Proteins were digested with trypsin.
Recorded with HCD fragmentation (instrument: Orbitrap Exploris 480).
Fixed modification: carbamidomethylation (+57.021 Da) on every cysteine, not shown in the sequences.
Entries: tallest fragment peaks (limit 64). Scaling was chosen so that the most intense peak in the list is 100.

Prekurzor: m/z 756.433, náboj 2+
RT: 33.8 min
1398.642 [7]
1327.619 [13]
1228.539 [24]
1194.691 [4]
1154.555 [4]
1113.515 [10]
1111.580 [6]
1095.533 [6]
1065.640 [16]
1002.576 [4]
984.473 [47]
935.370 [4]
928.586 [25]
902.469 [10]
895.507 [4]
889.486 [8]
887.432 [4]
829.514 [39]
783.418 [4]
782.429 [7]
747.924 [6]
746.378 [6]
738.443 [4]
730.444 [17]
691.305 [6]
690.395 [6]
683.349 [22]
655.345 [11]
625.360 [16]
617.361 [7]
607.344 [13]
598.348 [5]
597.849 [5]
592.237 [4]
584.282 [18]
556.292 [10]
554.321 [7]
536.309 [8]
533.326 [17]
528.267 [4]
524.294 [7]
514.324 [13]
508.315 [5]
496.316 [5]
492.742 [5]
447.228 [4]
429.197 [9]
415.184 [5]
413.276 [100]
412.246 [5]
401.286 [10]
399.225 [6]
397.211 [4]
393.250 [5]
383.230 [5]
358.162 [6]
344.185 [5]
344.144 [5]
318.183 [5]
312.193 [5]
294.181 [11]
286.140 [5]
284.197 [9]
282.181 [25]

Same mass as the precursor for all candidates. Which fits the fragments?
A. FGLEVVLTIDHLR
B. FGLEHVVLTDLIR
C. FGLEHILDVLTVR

The answer is B.

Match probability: 0.99
Peak assignments: [(318.183, "b3"), (401.286, "y3"), (413.276, "internal VVLT"), (447.228, "b4"), (533.326, "y9(2+)"), (556.292, "b10(2+)"), (584.282, "b5"), (597.849, "y10(2+)"), (598.348, "y10(2+) iso1"), (617.361, "y5"), (683.349, "b6"), (730.444, "y6"), (747.924, "p-NH3(2+)"), (782.429, "b7"), (829.514, "y7"), (895.507, "b8"), (928.586, "y8"), (1065.640, "y9"), (1111.580, "b10"), (1194.691, "y10")]
Likely also present: IAVDEPTMMMVFK [z=2] - b3 284.197, y2 294.181, y3 393.250, b4 399.225, y4 524.294, b5 528.267, y8 984.473, y9 1113.515, y10 1228.539, y11 1327.619, y12 1398.642